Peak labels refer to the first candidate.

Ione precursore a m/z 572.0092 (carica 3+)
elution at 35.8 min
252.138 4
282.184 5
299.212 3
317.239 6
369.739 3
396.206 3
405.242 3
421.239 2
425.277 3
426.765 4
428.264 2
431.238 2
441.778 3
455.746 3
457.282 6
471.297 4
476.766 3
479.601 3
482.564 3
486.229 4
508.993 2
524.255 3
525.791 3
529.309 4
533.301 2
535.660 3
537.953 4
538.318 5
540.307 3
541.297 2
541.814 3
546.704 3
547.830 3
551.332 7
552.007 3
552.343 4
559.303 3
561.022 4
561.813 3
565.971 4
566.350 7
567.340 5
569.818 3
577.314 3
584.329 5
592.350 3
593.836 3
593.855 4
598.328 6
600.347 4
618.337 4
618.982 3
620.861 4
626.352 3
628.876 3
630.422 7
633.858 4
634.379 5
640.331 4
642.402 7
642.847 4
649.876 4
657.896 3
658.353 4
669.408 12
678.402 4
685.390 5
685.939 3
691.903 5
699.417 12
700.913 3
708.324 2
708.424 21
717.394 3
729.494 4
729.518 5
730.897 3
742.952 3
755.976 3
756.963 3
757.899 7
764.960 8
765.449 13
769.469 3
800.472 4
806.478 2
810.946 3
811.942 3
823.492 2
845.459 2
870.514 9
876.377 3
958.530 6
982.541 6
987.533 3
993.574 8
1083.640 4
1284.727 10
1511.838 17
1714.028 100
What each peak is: 630.422 y6 | 729.494 y7 +V | 657.896 y13++ | 708.424 y14++ +T | 764.960 y15++ +L | 299.212 b2 +K[+57.0215]L | 457.282 b4 +TG | 642.402 b6 +GK | 870.514 b8 +LD | 1284.727 b12 | 699.417 b13++ +I | 592.350 y11-NH3++ | 620.861 y12-NH3++ | 282.184 b2-NH3 | 369.739 b7-NH3++ | 584.329 b11-H2O++ | 633.858 b12-H2O++ | 1714.028 prec
ID: K[+57.0215]LTGGKLDDVTVIVAK 0.65 / [+57.0215]-KLTGGKLDDVTVIVAK 0.25

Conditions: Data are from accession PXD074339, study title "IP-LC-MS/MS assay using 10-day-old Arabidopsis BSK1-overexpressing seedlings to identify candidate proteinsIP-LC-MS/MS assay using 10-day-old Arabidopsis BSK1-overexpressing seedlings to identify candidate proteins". Source species: Arabidopsis thaliana. Sample details: material: seedlings; time: 10 days; extract: anti-GFP immunoprecipitation. Digestion was done with trypsin. MS instrument: timsTOF Pro | fragmentation: CID.